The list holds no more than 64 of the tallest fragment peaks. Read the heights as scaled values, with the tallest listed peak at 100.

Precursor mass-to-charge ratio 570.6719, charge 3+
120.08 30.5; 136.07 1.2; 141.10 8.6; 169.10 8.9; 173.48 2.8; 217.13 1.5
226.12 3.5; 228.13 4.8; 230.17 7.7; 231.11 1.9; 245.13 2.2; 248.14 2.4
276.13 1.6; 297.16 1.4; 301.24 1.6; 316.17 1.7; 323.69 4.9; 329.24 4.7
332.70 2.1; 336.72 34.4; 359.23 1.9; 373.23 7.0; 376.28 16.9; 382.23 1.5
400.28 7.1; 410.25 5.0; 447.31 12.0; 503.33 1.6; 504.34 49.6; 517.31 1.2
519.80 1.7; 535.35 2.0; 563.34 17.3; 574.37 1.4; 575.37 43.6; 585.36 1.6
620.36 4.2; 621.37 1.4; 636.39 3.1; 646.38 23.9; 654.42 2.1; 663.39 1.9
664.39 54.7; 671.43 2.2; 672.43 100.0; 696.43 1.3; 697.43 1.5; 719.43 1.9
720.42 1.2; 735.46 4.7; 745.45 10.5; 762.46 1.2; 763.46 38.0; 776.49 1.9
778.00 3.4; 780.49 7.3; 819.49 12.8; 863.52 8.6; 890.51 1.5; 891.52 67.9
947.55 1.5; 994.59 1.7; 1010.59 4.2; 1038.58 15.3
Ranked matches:
1. (tmt)-VAYTVQFPAGAK(tmt) 0.99
Monoisotopic mass: 1708.9918 Da
Intensity explained: 90%
Bonds covered: 11 of 11
Marked peaks:
- Imm-F, 120.08
- Imm-Y, 136.07
- internal PA-28, 141.10
- internal PA, 169.10
- internal FP-28, 217.13
- internal PAG, 226.12
- internal VQ, 228.13
- whole tag, 230.17
- internal FP, 245.13
- internal QF-28, 248.14
- internal QF, 276.13
- internal PAGA, 297.16
- a1, 301.24
- internal FPA, 316.17
- b1, 329.24
- y5^2, 336.72
- y1, 376.28
- b2, 400.28
- y6^2, 410.25
- y2, 447.31
- y3, 504.34
- a3, 535.35
- b3, 563.34
- y4, 575.37
- b4-18, 646.38
- b4, 664.39
- y5, 672.43
- a5, 735.46
- b5-18, 745.45
- b5, 763.46
- y6, 819.49
- a6, 863.52
- b6, 891.52
- y7, 947.55
- a7, 1010.59
- b7, 1038.58

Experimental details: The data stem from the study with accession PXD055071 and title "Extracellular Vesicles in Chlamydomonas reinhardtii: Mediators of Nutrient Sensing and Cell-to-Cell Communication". Organism: Chlamydomonas reinhardtii. Proteins were subjected to digestion with trypsin. Recorded with HCD fragmentation (instrument: Orbitrap Fusion).